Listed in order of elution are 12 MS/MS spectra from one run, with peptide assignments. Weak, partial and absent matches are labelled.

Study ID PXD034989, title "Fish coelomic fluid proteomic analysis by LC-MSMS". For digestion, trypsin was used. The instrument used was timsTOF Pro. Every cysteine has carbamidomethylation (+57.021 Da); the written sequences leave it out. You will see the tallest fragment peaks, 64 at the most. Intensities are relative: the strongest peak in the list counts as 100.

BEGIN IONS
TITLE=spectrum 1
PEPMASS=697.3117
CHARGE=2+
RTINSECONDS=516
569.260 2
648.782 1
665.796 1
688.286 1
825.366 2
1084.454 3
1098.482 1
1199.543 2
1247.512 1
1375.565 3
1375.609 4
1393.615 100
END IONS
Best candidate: HGTCQQISGDYK
Chance of being right: 90%
Not ruled out: none close
Monoisotopic mass: 1392.6092 Da
Explained intensity: 91%
Bond coverage: 5 of 11
Peak assignments:
| m/z | ion |
|---|---|
| 569.26 | y5+ |
| 825.37 | b7+ |
| 1084.45 | b10+ |
| 1098.48 | y9+ |
| 1199.54 | y10+ |
| 1247.51 | b11+ |
| 1393.62 | precursor+ |

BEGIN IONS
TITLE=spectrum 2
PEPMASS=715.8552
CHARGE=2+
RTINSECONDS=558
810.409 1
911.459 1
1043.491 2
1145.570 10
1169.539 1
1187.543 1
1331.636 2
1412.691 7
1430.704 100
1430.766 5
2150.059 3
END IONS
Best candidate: RSMQLEEEPSPK
Chance of being right: 60%
Not ruled out: none close
Peak assignments:
| m/z | ion |
|---|---|
| 1169.54 | b10-H2O+ |
| 1187.54 | b10+ |

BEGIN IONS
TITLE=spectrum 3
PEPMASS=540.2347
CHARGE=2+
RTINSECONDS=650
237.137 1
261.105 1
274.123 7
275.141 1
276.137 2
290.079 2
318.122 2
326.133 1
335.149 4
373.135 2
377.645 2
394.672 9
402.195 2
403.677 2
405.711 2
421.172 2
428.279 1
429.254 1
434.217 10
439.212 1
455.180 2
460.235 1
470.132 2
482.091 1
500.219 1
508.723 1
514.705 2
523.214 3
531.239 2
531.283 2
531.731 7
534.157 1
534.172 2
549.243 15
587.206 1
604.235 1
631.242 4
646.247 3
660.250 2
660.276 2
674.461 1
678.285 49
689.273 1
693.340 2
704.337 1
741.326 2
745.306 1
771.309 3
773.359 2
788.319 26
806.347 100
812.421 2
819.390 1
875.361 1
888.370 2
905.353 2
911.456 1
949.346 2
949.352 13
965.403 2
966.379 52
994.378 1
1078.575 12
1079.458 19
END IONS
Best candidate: LCQEDVCR
Chance of being right: 99%
Not ruled out: none close
Monoisotopic mass: 1078.4536 Da
Explained intensity: 71%
Bond coverage: 7 of 7
Peak assignments:
| m/z | ion |
|---|---|
| 274.12 | b2+ |
| 318.12 | y2-NH3+ |
| 335.15 | y2+ |
| 373.14 | int(QED) |
| 394.67 | y6-H2O++ |
| 403.68 | y6++ |
| 434.22 | y3+ |
| 549.24 | y4+ |
| 646.25 | b5+ |
| 660.28 | y5-H2O+ |
| 678.29 | y5+ |
| 745.31 | b6+ |
| 806.35 | y6+ |
| 905.35 | b7+ |
| 949.35 | y7-NH3+ |
| 966.38 | y7+ |
| 1079.46 | precursor+ |

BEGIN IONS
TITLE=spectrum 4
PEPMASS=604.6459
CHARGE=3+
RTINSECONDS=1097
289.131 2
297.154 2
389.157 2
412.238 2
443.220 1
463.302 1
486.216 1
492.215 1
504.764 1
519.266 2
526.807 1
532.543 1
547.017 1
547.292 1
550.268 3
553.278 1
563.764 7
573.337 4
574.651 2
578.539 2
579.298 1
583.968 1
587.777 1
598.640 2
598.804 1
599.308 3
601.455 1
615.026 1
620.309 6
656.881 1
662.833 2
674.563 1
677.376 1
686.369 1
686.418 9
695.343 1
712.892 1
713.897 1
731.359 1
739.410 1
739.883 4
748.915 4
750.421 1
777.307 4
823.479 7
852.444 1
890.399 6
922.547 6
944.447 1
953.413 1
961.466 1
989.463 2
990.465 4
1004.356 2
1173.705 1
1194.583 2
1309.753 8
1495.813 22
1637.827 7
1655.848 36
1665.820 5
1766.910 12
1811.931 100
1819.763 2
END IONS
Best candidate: CIAGTCNIVHIGANRR
Chance of being right: 90%
Not ruled out: none close
Monoisotopic mass: 1810.9043 Da
Explained intensity: 51%
Bond coverage: 6 of 15
Peak assignments:
| m/z | ion |
|---|---|
| 412.24 | y7++ |
| 563.76 | b10++ |
| 573.34 | y5+ |
| 598.64 | precursor-H2O+++ |
| 620.31 | b11++ |
| 686.42 | y6+ |
| 777.31 | b7+ |
| 823.48 | y7+ |
| 890.40 | b8+ |
| 922.55 | y8+ |
| 961.47 | a9+ |
| 989.46 | b9+ |
| 1637.83 | b15+ |
| 1811.93 | precursor+ |

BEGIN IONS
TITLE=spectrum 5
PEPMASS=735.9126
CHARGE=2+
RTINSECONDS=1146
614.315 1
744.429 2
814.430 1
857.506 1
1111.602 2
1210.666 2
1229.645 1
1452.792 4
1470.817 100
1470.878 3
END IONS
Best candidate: KLEQDISPTVVNK
Chance of being right: 85%
Not ruled out: NLEKEISPTVVNK (5%)
Monoisotopic mass: 1469.8090 Da
Explained intensity: 94%
Bond coverage: 6 of 12
Peak assignments (best match):
| m/z | ion |
|---|---|
| 614.32 | b5+ |
| 744.43 | y7+ |
| 814.43 | b7+ |
| 857.51 | y8+ |
| 1111.60 | b10+ |
| 1210.67 | b11+ |
| 1229.65 | y11+ |
| 1470.82 | precursor+ |

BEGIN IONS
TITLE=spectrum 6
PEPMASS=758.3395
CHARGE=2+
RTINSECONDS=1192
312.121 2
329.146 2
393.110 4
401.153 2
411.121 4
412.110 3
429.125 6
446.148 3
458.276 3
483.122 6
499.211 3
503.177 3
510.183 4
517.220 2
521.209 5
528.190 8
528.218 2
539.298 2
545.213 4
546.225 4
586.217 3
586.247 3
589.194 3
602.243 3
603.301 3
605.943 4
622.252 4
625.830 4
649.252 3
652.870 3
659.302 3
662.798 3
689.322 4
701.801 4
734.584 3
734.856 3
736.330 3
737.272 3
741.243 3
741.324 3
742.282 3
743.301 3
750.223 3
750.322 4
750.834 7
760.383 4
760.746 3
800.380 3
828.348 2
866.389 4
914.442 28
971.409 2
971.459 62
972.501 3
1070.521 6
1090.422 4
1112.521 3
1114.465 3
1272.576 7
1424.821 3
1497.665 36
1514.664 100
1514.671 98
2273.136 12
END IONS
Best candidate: QDDSVGPGASYTYR
Chance of being right: 90%
Not ruled out: none close
Monoisotopic mass: 1514.6638 Da
Explained intensity: 25%
Bond coverage: 5 of 13
Peak assignments:
| m/z | ion |
|---|---|
| 429.13 | b4-NH3+ |
| 446.15 | b4+ |
| 517.22 | a5+ |
| 528.19 | b5-NH3+ |
| 545.21 | b5+ |
| 602.24 | b6+ |
| 689.32 | y5+ |
| 914.44 | y8+ |
| 971.46 | y9+ |
| 1070.52 | y10+ |
| 1272.58 | y12+ |

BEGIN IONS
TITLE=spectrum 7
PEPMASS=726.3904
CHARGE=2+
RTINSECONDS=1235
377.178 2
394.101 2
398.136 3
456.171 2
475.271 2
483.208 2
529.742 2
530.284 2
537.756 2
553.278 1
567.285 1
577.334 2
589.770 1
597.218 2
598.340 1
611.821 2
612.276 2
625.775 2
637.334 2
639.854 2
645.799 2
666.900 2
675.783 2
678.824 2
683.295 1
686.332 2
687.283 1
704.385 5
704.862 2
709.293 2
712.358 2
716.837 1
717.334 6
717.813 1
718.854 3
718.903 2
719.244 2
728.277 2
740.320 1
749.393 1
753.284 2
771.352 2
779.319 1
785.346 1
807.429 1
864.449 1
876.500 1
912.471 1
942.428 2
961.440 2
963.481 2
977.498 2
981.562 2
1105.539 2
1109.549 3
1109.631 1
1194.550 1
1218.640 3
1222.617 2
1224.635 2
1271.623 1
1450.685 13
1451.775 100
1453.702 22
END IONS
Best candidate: TKIEEFQTQISK
Chance of being right: 90%
Not ruled out: none close
Monoisotopic mass: 1450.7668 Da
Explained intensity: 48%
Bond coverage: 6 of 11
Peak assignments:
| m/z | ion |
|---|---|
| 553.28 | b9++ |
| 611.82 | y10++ |
| 704.39 | y6+ |
| 963.48 | y8-NH3+ |
| 977.50 | b8+ |
| 1105.54 | b9+ |
| 1109.55 | y9+ |
| 1218.64 | b10+ |
| 1222.62 | y10+ |
| 1451.78 | precursor+ |

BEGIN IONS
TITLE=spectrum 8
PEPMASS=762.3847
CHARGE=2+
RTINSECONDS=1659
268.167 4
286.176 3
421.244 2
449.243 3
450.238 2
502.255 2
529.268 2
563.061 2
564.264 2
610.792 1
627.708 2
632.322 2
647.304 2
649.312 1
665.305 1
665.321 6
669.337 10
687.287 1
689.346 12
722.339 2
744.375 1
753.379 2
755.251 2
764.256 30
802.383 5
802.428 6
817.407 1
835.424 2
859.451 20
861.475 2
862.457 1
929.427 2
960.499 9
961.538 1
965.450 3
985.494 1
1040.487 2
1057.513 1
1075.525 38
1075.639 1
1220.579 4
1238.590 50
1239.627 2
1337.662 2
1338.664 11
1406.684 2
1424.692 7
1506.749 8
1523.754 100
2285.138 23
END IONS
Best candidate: VSVYDTGLGNEIEK
Chance of being right: 99%
Not ruled out: none close
Monoisotopic mass: 1522.7515 Da
Explained intensity: 74%
Bond coverage: 9 of 13
Peak assignments:
| m/z | ion |
|---|---|
| 268.17 | b3-H2O+ |
| 286.18 | b3+ |
| 421.24 | a4+ |
| 449.24 | b4+ |
| 529.27 | y10-H2O++ |
| 564.26 | b5+ |
| 610.79 | y11-H2O++ |
| 632.32 | y5+ |
| 647.30 | b6-H2O+ |
| 665.32 | b6+ |
| 669.34 | y12++ |
| 689.35 | y6+ |
| 722.34 | b7+ |
| 753.38 | precursor-H2O++ |
| 802.43 | y7+ |
| 817.41 | b8-H2O+ |
| 835.42 | b8+ |
| 859.45 | y8+ |
| 960.50 | y9+ |
| 1057.51 | y10-H2O+ |
| 1075.53 | y10+ |
| 1220.58 | y11-H2O+ |
| 1238.59 | y11+ |
| 1337.66 | y12+ |
| 1406.68 | y13-H2O+ |
| 1424.69 | y13+ |
| 1523.75 | precursor+ |

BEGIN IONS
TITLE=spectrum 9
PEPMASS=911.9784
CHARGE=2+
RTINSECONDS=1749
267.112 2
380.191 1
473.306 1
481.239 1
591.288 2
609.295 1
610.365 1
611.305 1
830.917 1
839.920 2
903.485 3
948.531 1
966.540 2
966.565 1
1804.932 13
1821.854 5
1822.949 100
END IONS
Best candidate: EHITQTFENIHNLVK
Chance of being right: 90%
Not ruled out: none close
Monoisotopic mass: 1821.9373 Da
Explained intensity: 81%
Bond coverage: 7 of 14
Peak assignments:
| m/z | ion |
|---|---|
| 267.11 | b2+ |
| 380.19 | b3+ |
| 473.31 | y4+ |
| 481.24 | b4+ |
| 591.29 | b5-H2O+ |
| 609.30 | b5+ |
| 610.37 | y5+ |
| 948.53 | y8-H2O+ |
| 966.54 | y8+ |
| 1822.95 | precursor+ |

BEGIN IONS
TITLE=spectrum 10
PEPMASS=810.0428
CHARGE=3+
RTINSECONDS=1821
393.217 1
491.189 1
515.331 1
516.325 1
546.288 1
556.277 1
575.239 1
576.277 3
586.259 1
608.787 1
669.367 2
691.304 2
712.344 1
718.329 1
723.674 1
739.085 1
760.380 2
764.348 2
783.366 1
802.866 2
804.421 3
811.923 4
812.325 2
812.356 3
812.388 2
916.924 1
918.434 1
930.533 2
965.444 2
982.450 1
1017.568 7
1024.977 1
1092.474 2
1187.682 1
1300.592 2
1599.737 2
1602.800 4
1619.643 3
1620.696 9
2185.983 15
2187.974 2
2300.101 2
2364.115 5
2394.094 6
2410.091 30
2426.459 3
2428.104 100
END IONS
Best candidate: ELHSEVDATFSYENHLYM[+15.9949]VK
Chance of being right: 90%
Not ruled out: none close
Monoisotopic mass: 2427.1053 Da
Explained intensity: 51%
Bond coverage: 8 of 19
Peak assignments:
| m/z | ion |
|---|---|
| 393.22 | y3+ |
| 556.28 | y4+ |
| 608.79 | b11++ |
| 669.37 | y5+ |
| 916.92 | y15++ |
| 982.45 | b9+ |
| 1024.98 | y17++ |
| 2185.98 | y18+ |
| 2428.10 | precursor+ |

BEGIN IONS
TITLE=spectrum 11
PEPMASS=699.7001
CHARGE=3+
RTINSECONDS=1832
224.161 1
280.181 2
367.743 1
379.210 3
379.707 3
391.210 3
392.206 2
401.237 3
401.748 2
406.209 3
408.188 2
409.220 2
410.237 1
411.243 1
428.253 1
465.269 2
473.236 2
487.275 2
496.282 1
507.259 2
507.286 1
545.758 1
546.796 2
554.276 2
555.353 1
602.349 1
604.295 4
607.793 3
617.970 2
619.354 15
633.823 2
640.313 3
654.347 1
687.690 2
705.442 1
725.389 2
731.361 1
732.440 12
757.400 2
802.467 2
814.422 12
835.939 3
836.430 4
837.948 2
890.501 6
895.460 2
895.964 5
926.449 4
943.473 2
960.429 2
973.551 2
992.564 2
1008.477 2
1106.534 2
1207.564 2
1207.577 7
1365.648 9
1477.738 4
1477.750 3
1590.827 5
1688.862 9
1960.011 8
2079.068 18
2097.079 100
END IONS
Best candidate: HGITPLLSATYEGHLTCVK
Chance of being right: 99%
Not ruled out: none close
Monoisotopic mass: 2096.0725 Da
Explained intensity: 74%
Bond coverage: 15 of 18
Peak assignments:
| m/z | ion |
|---|---|
| 280.18 | a3+ |
| 379.21 | y6++ |
| 391.21 | b4-H2O+ |
| 401.24 | b8-H2O++ |
| 406.21 | y3+ |
| 409.22 | b4+ |
| 410.24 | b8++ |
| 487.28 | b10-H2O++ |
| 496.28 | b10++ |
| 507.26 | y4+ |
| 604.30 | y10++ |
| 619.35 | b6+ |
| 731.36 | y13-NH3++ |
| 732.44 | b7+ |
| 757.40 | y6+ |
| 814.42 | y7+ |
| 835.94 | y15-H2O++ |
| 836.43 | y15-NH3++ |
| 890.50 | b9+ |
| 895.46 | y16++ |
| 926.45 | b17++ |
| 943.47 | y8+ |
| 973.55 | b10-H2O+ |
| 1106.53 | y9+ |
| 1207.58 | y10+ |
| 1365.65 | y12+ |
| 1477.74 | b14+ |
| 1590.83 | b15+ |
| 1688.86 | y15+ |
| 1960.01 | y18+ |
| 2097.08 | precursor+ |

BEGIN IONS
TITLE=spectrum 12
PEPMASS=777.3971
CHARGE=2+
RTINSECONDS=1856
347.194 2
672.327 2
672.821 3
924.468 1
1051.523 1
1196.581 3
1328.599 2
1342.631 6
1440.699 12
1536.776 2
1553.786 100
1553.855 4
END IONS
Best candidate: LPFGSQAEYTLEAK
Chance of being right: 90%
Not ruled out: none close
Monoisotopic mass: 1552.7773 Da
Explained intensity: 87%
Bond coverage: 5 of 13
Peak assignments:
| m/z | ion |
|---|---|
| 347.19 | y3+ |
| 672.33 | y12++ |
| 924.47 | y8+ |
| 1196.58 | y11+ |
| 1440.70 | y13+ |
| 1553.79 | precursor+ |